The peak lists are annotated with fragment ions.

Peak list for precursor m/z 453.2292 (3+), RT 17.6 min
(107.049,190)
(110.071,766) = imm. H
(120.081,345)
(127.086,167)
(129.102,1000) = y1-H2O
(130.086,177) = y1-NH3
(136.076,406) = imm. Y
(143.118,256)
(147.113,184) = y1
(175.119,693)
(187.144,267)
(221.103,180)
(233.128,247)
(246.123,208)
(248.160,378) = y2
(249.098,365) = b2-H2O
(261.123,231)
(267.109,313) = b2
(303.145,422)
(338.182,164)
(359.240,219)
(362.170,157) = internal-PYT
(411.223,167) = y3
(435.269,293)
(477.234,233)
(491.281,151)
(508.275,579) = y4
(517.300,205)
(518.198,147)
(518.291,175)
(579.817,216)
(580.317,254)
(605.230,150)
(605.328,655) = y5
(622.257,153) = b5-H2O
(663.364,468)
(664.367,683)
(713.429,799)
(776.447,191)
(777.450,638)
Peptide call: EHK[+43.0058]DSLPPYTK (90%)
Mass error: -1.2 ppm; Bonds covered: 6 of 10; Neutral mass: 1356.666 Da; Residues the ladder does not order: E1-H2, K3-L6

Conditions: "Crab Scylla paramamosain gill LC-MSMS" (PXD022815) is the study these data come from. Sample from Scylla paramamosain. Proteins were cut into peptides with trypsin. Spectra were recorded on Orbitrap Fusion Lumos using HCD fragmentation.